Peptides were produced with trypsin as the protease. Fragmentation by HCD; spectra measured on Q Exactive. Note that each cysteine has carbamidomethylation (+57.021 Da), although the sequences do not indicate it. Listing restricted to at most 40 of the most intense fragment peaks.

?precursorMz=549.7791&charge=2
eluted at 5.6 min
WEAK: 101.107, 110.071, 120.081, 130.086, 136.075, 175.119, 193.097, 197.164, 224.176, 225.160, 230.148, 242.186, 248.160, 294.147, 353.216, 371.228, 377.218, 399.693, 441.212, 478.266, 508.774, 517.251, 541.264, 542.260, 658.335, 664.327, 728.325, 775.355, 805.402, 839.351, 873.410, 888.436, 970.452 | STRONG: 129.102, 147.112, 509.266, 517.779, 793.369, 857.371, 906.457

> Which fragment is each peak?
147.112: y1 +K, 294.147: y2 +M[Oxidation], 441.212: y3 +F, 542.260: y4 +T, 728.325: y6 +GE, 857.371: y7 +E, 970.452: y8 +L, 242.186: b2 +KL, 371.228: b3 +E, 658.335: b6 +GET, 805.402: b7 +F, 129.102: y1-H2O, 130.086: y1-NH3, 230.148: y2-CH4SO, 377.218: y3-CH4SO, 478.266: y4-CH4SO, 664.327: y6-CH4SO, 793.369: y7-CH4SO, 839.351: y7-H2O, 906.457: y8-CH4SO, 224.176: b2-H2O, 225.160: b2-NH3, 353.216: b3-H2O, 888.436: b8-CH4SO, 101.107: a1, 517.779: parent-CH4SO 2+, 541.264: parent-NH3 2+, 120.081: F immonium

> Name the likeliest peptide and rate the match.
KLEGETFM[Oxidation]K (0.99)

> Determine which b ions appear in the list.
b2, b3, b6 and b7.

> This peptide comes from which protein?
Gamma-soluble NSF attachment protein (snpC, Q9U9R7, Dictyostelium discoideum), residues 10 to 18.

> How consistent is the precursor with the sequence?
Since the calculated m/z is 549.7786, the error works out to +0.9 ppm.

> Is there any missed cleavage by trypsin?
The missed-cleavage count is 1, with no cut after K1.